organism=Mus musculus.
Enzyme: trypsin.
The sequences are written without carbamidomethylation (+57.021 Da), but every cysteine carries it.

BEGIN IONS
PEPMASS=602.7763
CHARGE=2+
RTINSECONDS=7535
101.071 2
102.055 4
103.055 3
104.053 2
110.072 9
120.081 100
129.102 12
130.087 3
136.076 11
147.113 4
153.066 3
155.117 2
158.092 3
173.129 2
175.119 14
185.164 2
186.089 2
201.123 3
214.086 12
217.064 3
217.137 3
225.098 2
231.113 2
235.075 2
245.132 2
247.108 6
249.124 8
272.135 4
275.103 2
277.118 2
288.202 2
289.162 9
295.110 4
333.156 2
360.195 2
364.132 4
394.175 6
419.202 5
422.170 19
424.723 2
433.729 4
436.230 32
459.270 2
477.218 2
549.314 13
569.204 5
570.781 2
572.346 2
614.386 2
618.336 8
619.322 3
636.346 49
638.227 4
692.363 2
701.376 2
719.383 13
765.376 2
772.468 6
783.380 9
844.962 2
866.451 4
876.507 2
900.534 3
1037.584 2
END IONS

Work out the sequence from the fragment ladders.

Given a precursor m/z of 602.7763 and a charge of 2+, the neutral mass equals 1203.538 Da.

y series read C-terminus first; origin at water plus a proton (19.018):
y1 175.119: +156.101 = R
y2 289.162: +114.043 = N
y3 436.230: +147.068 = F
y4 549.314: +113.084 = L/I
y5 636.346: +87.032 = S
y6 783.380: +147.034 = M(+15.99)
Going from the last y ion to the whole peptide (MH+): 421.17 = an unresolved gap

With a proton (1.007) as the starting point, the b ladder from the N-terminus reads:
b ion 275.103: +274.096 = an unresolved gap
b ion 422.170: +147.067 = F
b ion 569.204: +147.034 = M(+15.99)

Result: {274.096}FM(+15.99)SLFNR, incomplete where a mass is shown. Each L may be isoleucine.

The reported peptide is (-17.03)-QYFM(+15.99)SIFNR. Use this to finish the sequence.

(-17.03)-QY accounts for the 274.096 gap (calc. 274.095).
The whole peptide comes to 1203.538 Da, against 1203.538 measured.

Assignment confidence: 0.99
Fragment ions: Imm-Q 101.071, Imm-M 104.053, Imm-F 120.081, Imm-Y 136.076, y1-NH3 158.092, internal SI-CO 173.129, y1 175.119, internal SI 201.123, internal M(+15.99)S-H2O 217.064, internal M(+15.99)S 235.075, a2 247.108, y2-NH3 272.135, b2 275.103, y2 289.162, internal FM(+15.99) 295.110, a3 394.175, y3-NH3 419.202, b3 422.170, y3 436.230, y4 549.314, b4 569.204, y5-H2O 618.336, y5-NH3 619.322, y5 636.346, b5-H2O 638.227, y6-CH4SO 719.383, y6-H2O 765.376, y6 783.380, y7-CH4SO 866.451